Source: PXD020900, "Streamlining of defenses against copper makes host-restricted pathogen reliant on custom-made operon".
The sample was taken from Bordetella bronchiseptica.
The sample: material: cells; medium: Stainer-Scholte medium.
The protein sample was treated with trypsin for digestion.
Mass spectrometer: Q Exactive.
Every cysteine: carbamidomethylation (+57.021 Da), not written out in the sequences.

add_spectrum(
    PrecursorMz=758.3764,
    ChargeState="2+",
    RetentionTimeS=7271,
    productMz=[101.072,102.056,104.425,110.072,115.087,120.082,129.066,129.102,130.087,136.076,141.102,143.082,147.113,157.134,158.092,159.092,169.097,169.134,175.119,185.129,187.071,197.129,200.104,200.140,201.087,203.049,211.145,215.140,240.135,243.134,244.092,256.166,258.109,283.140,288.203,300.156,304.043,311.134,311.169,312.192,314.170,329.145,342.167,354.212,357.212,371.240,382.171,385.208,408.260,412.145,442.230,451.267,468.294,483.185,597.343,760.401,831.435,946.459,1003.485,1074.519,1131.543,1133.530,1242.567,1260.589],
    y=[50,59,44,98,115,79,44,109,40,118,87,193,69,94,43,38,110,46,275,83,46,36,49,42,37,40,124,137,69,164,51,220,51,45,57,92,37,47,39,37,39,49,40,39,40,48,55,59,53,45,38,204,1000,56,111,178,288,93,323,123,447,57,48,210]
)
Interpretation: AALEGAGDAYEPPVR 99%
Modifications: none
Elemental formula: C66H102N18O23
Monoisotopic mass: 1514.7365 Da
Mass error: +1.1 ppm
Intensity explained: 74%
Bond coverage: 12 of 14
Protein: DNA-directed RNA polymerase subunit alpha (rpoA, P0A4E6)
Position in protein: 229-243
Measured neutral mass: 1514.738 Da
Termini: one end was not made by the enzyme
Stretches of unproven order: Y10-E11
Ions assigned:
m/z 101.072: int. GA-CO
m/z 102.056: imm(E)
m/z 115.087: a2
m/z 129.066: int. GA
m/z 136.076: imm(Y)
m/z 143.082: b2
m/z 157.134: int. AL-CO
m/z 158.092: y1-NH3
m/z 169.134: int. PV-CO
m/z 175.119: y1
m/z 185.129: int. AL
m/z 187.071: int. EG
m/z 197.129: int. PV
m/z 215.140: int. LE-CO
m/z 243.134: int. LE
m/z 244.092: int. AGD
m/z 256.166: b3
m/z 258.109: int. EGA
m/z 300.156: int. LEG
m/z 314.170: int. ALE
m/z 354.212: y3-NH3
m/z 357.212: a4
m/z 371.240: y3
m/z 385.208: b4
m/z 442.230: b5
m/z 451.267: y4-NH3
m/z 468.294: y4
m/z 760.401: y6
m/z 831.435: y7
m/z 946.459: y8
m/z 1003.485: y9
m/z 1074.519: y10
m/z 1131.543: y11
m/z 1242.567: b13
m/z 1260.589: y12